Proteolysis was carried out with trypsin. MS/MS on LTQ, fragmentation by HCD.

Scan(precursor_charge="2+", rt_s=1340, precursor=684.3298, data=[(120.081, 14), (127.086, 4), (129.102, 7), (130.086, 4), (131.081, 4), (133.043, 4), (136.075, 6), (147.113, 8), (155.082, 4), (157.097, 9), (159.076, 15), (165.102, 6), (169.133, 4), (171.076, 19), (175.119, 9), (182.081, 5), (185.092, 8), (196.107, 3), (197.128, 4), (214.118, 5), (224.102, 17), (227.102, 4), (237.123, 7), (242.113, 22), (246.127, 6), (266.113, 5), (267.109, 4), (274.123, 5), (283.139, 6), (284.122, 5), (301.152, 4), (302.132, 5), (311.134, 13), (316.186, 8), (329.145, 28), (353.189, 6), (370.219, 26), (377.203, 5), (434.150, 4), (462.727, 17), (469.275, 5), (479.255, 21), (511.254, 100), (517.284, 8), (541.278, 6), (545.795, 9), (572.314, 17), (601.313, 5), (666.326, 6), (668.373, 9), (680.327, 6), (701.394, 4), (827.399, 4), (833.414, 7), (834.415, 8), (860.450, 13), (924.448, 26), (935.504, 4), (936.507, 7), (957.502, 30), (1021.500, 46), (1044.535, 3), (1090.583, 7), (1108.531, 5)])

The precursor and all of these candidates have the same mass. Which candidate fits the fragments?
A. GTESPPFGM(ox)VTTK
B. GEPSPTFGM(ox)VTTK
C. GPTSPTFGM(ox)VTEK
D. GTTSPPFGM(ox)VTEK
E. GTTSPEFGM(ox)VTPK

Answer: D

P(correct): 99%
Peaks accounted for:
y1	147.113
y3	377.203
y6	680.327
y7	827.399
y8	924.448
y8^2	462.727
y9	1021.500
y9^2	511.254
y10	1108.531
b2	159.076
y1-H2O	129.102
y1-NH3	130.086
y8-CH4SO	860.450
y9-CH4SO	957.502
y9-CH4SO^2	479.255
y10-CH4SO	1044.535
b3-H2O	242.113
b4-H2O	329.145
a2	131.081
internal SP-CO	157.097
internal SP	185.092
immonium F	120.081